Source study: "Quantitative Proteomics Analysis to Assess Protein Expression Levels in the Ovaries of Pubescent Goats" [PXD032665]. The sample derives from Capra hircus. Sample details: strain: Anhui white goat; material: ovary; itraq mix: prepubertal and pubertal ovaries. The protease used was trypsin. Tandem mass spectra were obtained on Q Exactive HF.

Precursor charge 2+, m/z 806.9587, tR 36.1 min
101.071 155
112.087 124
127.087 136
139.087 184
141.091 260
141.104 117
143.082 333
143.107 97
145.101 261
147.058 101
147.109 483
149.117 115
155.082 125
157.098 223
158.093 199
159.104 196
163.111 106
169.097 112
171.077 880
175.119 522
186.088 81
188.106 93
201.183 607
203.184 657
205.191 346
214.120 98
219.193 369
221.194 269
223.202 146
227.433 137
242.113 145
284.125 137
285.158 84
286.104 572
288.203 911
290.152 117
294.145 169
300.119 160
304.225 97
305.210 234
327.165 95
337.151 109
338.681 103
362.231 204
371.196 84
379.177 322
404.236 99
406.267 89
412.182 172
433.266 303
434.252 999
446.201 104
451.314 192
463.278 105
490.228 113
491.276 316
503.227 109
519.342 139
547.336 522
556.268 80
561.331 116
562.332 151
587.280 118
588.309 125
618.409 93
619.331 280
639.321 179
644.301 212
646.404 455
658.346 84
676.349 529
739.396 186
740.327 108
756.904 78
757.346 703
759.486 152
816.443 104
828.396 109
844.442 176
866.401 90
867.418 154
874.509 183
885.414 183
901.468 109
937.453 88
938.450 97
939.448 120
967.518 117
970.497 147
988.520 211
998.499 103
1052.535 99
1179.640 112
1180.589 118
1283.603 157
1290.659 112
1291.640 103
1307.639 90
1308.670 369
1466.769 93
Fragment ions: y1 (451.314) | y3 (739.396) | y5 (967.518) | b1 (434.252) | b2 (547.336) | b3 (646.404) | b4 (759.486) | b5 (874.509) | a2 (519.342) | a3 (618.409) | whole tag (305.210)
Candidate: (itraq8)-ELVLDNC(pam)K(itraq8)
Reliability: tentative
Not ruled out: none close